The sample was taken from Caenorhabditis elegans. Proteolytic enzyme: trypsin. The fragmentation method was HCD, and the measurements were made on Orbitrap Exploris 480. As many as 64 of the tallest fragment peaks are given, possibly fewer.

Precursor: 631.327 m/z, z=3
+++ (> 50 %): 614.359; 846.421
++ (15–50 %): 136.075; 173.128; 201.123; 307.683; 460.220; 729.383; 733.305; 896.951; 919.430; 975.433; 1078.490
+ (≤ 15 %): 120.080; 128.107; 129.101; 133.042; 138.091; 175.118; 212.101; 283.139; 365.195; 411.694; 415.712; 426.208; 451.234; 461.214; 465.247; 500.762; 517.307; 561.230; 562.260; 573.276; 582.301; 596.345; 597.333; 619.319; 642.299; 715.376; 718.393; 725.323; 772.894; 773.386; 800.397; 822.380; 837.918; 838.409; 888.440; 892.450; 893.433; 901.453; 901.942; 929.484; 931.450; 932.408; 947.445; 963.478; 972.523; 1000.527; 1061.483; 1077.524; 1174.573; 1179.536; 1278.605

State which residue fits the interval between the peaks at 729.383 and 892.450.
A difference of 163.067 is observed; it matches tyrosine (Y), residue mass 163.063.

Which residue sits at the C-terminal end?
That is arginine (R).

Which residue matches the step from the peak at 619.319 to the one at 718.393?
That is a gap of 99.074, so it matches valine (V) (residue mass 99.068).

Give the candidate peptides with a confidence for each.
VTFDRVPNAYDPTQLR - 0.99

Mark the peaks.
175.118: y1
517.307: y4
614.359: y5
307.683: y5 2+
729.383: y6
365.195: y6 2+
892.450: y7
963.478: y8
1077.524: y9
1174.573: y10
715.376: y12 2+
772.894: y13 2+
846.421: y14 2+
896.951: y15 2+
201.123: b2
619.319: b5
718.393: b6
929.484: b8
465.247: b8 2+
1000.527: b9
500.762: b9 2+
582.301: b10 2+
1278.605: b11
596.345: y5-H2O
597.333: y5-NH3
837.918: y14-NH3 2+
888.440: y15-NH3 2+
173.128: a2
972.523: a9
212.101: internal PN
283.139: internal PNA
561.230: internal PNAYD
120.080: immonium F
136.075: immonium Y

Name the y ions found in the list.
y1, y4, y5, y6, y7, y8, y9, y10, y12, y13, y14 and y15.

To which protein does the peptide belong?
Cell death abnormality protein 2 (ced-2, Q9NHC3), residues 223 to 238.

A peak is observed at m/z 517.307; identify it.
m/z 517.307 is due to y4, that is, the last 4 residues (TQLR), charge 1+.

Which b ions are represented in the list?
b2, b5, b6, b8, b9, b10 and b11.